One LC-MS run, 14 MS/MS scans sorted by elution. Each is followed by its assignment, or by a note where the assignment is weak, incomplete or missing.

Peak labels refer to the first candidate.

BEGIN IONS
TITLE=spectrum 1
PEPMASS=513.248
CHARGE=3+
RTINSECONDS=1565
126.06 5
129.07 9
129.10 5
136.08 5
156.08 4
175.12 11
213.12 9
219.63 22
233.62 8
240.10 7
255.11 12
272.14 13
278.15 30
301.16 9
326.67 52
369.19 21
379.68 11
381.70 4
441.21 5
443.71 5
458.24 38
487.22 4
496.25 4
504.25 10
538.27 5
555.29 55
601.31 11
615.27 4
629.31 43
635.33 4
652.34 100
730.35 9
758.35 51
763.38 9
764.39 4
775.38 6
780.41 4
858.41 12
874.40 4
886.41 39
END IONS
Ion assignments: immonium Y = 136.08 | y1 = 175.12 | b4++ = 233.62 | b2-NH3 = 255.11 | b2 = 272.14 | y5++ = 278.15 | y6++ = 326.67 | b3 = 369.19 | b6++ = 379.68 | y7-H2O++ = 381.70 | y4-NH3 = 441.21 | b7++ = 443.71 | y4 = 458.24 | int. PPYE = 487.22 | y5-NH3 = 538.27 | y5 = 555.29 | a5 = 601.31 | b5 = 629.31 | y6 = 652.34 | a6 = 730.35 | b6 = 758.35 | y7-NH3 = 763.38 | a7 = 858.41 | b7 = 886.41
Top candidate: DRPPYEQPPPGER
Estimated probability: 99%
Modified residues: none | Cleavage: one end was not made by the enzyme | Order not fixed by the main ion series: D1-R2, P10-E12

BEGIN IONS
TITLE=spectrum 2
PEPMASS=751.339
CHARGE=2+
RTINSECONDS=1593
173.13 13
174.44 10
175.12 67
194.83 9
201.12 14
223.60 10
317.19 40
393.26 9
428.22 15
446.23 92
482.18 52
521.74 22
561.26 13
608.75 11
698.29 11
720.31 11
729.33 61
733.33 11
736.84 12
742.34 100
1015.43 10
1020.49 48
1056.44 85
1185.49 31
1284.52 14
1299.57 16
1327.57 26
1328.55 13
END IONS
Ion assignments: a2 = 173.13 | y1 = 175.12 | b2 = 201.12 | y3 = 317.19 | y4-H2O = 428.22 | y4 = 446.23 | b5 = 482.18 | y5 = 561.26 | p-H2O++ = 742.34 | y10 = 1020.49 | b11 = 1056.44 | b12 = 1185.49 | y13-NH3 = 1284.52 | a14 = 1299.57 | b14 = 1327.57
Top candidate: VTSGDASTISDEAAR, carrying a sodium ion in place of a proton (+21.982 Da) at an undetermined site
Estimated probability: 40%
Close rivals: anything else, 60%

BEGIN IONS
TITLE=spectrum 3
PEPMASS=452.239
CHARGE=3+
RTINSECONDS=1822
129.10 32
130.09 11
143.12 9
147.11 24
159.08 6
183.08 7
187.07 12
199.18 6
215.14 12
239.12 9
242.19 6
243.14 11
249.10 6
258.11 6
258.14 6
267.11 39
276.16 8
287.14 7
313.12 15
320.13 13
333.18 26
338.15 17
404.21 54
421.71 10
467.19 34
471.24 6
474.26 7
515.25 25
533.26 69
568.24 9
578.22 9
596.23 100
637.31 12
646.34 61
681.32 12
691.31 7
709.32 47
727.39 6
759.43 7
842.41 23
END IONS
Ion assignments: b2 = 159.08 | y7++ = 421.71 | y8++ = 471.24 | y6 = 727.39 | y7 = 842.41
Top candidate: TGIAAVN(+0.98)STNHLR
Estimated probability: 60%
Close rivals: HEAEVSKAVADAK, 10%; anything else, 30%
Different peptides fit this precursor.

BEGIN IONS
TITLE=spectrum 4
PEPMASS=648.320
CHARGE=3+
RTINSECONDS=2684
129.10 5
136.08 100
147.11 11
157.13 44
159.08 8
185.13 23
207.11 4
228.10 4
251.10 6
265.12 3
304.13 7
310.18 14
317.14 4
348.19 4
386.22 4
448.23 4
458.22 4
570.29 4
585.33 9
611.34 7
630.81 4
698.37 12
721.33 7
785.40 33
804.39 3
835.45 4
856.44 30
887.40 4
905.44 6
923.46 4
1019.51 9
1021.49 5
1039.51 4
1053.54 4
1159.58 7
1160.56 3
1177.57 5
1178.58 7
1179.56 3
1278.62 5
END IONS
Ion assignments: y1-H2O = 129.10 | immonium Y = 136.08 | y1 = 147.11 | a2 = 157.13 | int. SA = 159.08 | b2 = 185.13 | int. YS = 251.10 | int. TY = 265.12 | y2 = 310.18 | int. SSAA = 317.14 | b3 = 348.19 | y5 = 611.34 | y12-H2O++ = 630.81 | y6 = 698.37 | y7 = 785.40 | b9-H2O = 804.39 | y8 = 856.44 | b10-H2O = 905.44 | b10 = 923.46 | y9 = 1019.51 | y11-H2O = 1159.58 | y11-NH3 = 1160.56 | y11 = 1177.57 | y12 = 1278.62
Top candidate: ALYSSAATGTYASSTTVYK as its M+1 isotope
Estimated probability: 99%
Modified residues: none | Order not fixed by the main ion series: A1-L2, S4-A7, G9-T10, T15-V17

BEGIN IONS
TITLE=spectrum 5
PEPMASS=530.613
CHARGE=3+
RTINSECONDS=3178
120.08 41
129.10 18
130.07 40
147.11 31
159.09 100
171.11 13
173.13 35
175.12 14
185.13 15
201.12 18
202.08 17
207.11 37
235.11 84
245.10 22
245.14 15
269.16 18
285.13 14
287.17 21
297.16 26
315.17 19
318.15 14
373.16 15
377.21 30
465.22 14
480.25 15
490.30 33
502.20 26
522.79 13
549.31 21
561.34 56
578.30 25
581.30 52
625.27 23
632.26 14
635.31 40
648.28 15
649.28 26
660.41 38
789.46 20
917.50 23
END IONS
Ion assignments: y1 = 175.12 | b3 = 202.08 | a4 = 287.17 | b4-H2O = 297.16 | b4 = 315.17 | y3 = 377.21 | y4 = 490.30 | int. PM(+15.99)QE = 502.20 | y10-CH4SO++ = 549.31 | y5 = 561.34 | y10++ = 581.30 | y6 = 660.41 | y7 = 789.46 | y8 = 917.50
Top candidate: GGSILPM(+15.99)QEVALTTR as its M+1 isotope
Estimated probability: 90%
Modified residues: oxidation on M7 | Order not fixed by the main ion series: G1-S3, P6-M7

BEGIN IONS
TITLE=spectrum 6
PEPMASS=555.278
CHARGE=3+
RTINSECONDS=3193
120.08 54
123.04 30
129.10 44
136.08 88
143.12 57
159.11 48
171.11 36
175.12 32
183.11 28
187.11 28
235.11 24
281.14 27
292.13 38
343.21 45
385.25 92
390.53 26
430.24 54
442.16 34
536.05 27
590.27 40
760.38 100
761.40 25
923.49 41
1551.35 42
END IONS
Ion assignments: immonium Y = 136.08 | a2 = 143.12 | b2 = 171.11 | y1 = 175.12 | y3 = 343.21 | y4 = 430.24 | y5 = 590.27 | y7 = 760.38
Top candidate: AVDNQLYVGLC(+57.02)SPAR as its M+1 isotope
Estimated probability: 70%
Close rivals: AVDN(+0.98)QLYVGLC(+57.02)SPAR, 15%; anything else, 15%
Either deamidation, or the instrument picked a heavier isotope.

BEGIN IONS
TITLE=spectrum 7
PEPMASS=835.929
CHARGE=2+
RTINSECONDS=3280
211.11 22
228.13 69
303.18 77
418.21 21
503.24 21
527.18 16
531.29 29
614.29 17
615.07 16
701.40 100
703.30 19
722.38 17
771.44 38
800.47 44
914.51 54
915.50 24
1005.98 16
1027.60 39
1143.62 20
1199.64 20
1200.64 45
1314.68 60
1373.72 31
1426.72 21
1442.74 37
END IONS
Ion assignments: b2-NH3 = 211.11 | b2 = 228.13 | y2 = 303.18 | y3 = 418.21 | y4 = 531.29 | y6 = 701.40 | y7 = 800.47 | y8 = 914.51 | y9 = 1027.60 | y11 = 1199.64 | y11 isotope = 1200.64 | y12 = 1314.68 | y13 = 1442.74
Top candidate: VQQDGDLNVGLLDQR as its M+1 isotope
Estimated probability: 99%
Modified residues: none | Order not fixed by the main ion series: V1-Q2, G5-D6, G10-L11, Q14-R15

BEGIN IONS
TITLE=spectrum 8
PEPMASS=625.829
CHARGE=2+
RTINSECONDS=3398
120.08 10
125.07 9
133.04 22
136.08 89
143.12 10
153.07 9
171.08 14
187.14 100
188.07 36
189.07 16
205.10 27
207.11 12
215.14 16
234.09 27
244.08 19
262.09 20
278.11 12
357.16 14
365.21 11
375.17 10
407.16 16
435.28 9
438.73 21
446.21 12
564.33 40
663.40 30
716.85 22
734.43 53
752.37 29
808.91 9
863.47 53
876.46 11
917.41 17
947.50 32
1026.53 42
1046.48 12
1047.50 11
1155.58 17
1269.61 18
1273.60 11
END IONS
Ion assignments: y1 = 205.10 | b7-H2O++ = 365.21 | b4 = 435.28 | b8++ = 438.73 | b8 = 876.46 | b9 = 947.50
Top candidate: IHLAPSQEAVW
Estimated probability: 75%
Close rivals: anything else, 25%

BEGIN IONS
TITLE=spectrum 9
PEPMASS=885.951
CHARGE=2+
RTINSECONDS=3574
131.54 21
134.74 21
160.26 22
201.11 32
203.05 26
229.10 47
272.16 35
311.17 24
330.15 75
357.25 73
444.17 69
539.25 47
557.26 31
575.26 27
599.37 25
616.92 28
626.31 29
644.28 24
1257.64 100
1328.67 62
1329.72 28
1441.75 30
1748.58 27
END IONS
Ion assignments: a2 = 201.11 | b2 = 229.10 | b3 = 330.15 | y3 = 357.25 | y5 = 599.37 | y12 = 1257.64 | y13 = 1328.67 | y14 = 1441.75
Top candidate: PMTLAGGNESVDLEPIK
Estimated probability: 90%
Modified residues: none | Order not fixed by the main ion series: P1-M2, G6-D12, L13-E14, P15-K17

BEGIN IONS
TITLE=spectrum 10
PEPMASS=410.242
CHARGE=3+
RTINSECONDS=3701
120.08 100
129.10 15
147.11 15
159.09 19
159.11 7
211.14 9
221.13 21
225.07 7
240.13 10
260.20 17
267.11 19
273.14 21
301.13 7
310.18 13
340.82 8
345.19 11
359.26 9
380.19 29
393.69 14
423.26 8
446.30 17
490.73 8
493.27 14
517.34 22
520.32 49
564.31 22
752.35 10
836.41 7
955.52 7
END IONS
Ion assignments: immonium F = 120.08 | y1-H2O = 129.10 | y1 = 147.11 | y2 = 260.20 | b2 = 267.11 | y3 = 359.26 | b3 = 380.19 | y4 = 446.30 | b4 = 493.27 | y5 = 517.34 | b5 = 564.31
Top candidate: EHILAFASVLK as its M+1 isotope
Estimated probability: 99%
Modified residues: none | Order not fixed by the main ion series: E1-H2

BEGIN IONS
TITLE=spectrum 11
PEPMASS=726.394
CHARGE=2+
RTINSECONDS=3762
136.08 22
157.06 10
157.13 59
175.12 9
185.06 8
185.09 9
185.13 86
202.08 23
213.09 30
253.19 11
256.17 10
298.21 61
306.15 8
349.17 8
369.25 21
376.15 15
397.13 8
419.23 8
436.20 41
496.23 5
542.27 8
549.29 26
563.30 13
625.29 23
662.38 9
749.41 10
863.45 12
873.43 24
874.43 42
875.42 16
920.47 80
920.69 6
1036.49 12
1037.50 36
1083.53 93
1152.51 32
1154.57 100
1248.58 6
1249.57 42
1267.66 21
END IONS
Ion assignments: immonium Y = 136.08 | a2 = 157.13 | b2 = 185.13 | int. NS = 202.08 | b3 = 298.21 | y3 = 349.17 | b4 = 369.25 | y4 = 436.20 | y10++ = 542.27 | y5 = 549.29 | y6 = 662.38 | y7 = 749.41 | y8 = 863.45 | y9 = 920.47 | y10 = 1083.53 | y11 = 1154.57 | y12 = 1267.66
Top candidate: ALIAYGNSLISSDK
Estimated probability: 99%
Modified residues: none | Cleavage: one end was not made by the enzyme | Order not fixed by the main ion series: A1-L2, S12-K14

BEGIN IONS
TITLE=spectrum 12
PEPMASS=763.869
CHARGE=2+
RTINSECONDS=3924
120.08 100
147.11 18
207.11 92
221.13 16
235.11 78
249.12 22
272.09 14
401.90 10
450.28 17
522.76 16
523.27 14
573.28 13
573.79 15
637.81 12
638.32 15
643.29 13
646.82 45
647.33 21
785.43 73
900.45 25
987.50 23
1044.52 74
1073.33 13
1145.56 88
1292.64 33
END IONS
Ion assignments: immonium F = 120.08 | y1 = 147.11 | a2 = 207.11 | int. FT-CO = 221.13 | b2 = 235.11 | int. FT = 249.12 | y4 = 450.28 | y10++ = 522.76 | y11++ = 573.28 | y11++ isotope = 573.79 | y12-H2O++ = 637.81 | y12-H2O++ isotope = 638.32 | y12++ = 646.82 | y7 = 785.43 | y8 = 900.45 | y9 = 987.50 | y10 = 1044.52 | y11 = 1145.56 | y12 = 1292.64
Top candidate: SFFTGSDPTHGFVK
Estimated probability: 99%
Modified residues: none | Cleavage: one end was not made by the enzyme | Order not fixed by the main ion series: S1-F2, P8-H10, G11-V13

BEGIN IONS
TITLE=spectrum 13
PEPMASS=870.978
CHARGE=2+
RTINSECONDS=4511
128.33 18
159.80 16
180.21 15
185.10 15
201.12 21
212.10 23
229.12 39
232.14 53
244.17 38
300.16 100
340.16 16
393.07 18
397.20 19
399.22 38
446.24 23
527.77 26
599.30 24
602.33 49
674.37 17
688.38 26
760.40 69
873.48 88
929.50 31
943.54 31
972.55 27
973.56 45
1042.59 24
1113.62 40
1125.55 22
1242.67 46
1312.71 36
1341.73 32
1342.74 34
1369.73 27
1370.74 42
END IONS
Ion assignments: a2 = 201.12 | b2 = 229.12 | y2 = 244.17 | b3 = 300.16 | b4 = 399.22 | y8 = 929.50 | y9 = 1042.59 | y10 = 1113.62 | y11 = 1242.67 | y12 = 1341.73 | y12 isotope = 1342.74
Top candidate: VEAVVEAIDNITLEPK as its M+1 isotope
Estimated probability: 99%
Modified residues: none | Order not fixed by the main ion series: V1-E2, D9-E14, P15-K16

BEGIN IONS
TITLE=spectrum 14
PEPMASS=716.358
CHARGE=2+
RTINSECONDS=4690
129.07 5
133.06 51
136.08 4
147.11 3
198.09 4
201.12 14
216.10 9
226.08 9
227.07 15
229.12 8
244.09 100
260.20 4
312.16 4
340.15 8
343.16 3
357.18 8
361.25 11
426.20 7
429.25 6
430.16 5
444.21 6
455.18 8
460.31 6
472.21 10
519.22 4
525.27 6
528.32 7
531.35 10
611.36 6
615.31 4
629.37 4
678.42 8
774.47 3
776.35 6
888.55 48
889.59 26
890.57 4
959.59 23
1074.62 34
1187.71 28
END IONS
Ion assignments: a2 = 201.12 | b2 = 229.12 | b3 = 343.16 | b4-H2O = 426.20 | b4 = 444.21 | y4 = 519.22 | b5-H2O = 525.27 | y7 = 776.35
Top candidate: DINTVLGSIHTFD
Estimated probability: 85%
Close rivals: anything else, 15%
Modified residues: none | Cleavage: one end was not made by the enzyme | Order not fixed by the main ion series: D1-I2, V5-L6, G7-I9, H10-D13

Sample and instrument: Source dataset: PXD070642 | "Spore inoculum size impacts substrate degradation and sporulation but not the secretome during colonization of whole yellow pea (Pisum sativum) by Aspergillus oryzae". The study's record names Lathyrus oleraceus and Aspergillus oryzae RIB40. The study asks how spore inoculum size affects solid-state fermentation of whole yellow pea by Aspergillus oryzae, grown for 7 days. Aqueous extracts of colonized peas from different inoculum sizes were compared by secretome proteomics, alongside enzyme assays, colonization, biomass loss and sporulation. Proteins were proteolysed with trypsin. Instrument | Orbitrap Exploris 480.